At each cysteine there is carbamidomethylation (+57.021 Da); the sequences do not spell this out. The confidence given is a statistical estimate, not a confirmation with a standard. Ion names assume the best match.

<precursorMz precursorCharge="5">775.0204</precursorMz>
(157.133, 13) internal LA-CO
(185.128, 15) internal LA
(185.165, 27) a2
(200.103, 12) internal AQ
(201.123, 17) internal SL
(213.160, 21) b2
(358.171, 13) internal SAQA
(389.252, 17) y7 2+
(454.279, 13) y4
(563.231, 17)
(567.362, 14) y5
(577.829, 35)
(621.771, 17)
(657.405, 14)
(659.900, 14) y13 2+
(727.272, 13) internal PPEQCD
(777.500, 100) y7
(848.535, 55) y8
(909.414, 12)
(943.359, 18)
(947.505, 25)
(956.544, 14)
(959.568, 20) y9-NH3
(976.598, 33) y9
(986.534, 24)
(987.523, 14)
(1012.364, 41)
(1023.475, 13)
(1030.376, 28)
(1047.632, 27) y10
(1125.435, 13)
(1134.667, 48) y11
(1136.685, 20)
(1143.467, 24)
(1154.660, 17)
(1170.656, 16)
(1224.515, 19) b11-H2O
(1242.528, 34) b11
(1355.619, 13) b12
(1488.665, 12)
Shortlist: {"VLPPEQCDSESLVFVSKPDQLALAISAQAPIIVAHK": 0.90}
Chemical formula: C174H284N44O53S
Theoretical neutral mass: 3870.0601 Da
Precursor error: +1.4 ppm
Share of listed intensity explained: 59%
Backbone bonds with an ion: 11 of 35
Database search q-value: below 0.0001
Measured neutral mass: 3870.066 Da
Order not fixed by the main ion series: V1-L2, P3-S11, V13-L23, A24-I25, P30-I31, V33-K36

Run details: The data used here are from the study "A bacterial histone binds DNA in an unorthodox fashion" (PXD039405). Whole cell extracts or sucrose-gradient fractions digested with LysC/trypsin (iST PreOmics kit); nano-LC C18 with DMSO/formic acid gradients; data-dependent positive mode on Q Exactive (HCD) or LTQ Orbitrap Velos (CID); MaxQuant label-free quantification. Recorded for this sample: organism: Bdellovibrio bacteriovorus; material: cells; extract: whole cell extract; method: Q Exactive, HCD, 120 min gradient. Proteolysis was carried out with trypsin. Fragmentation was carried out by HCD.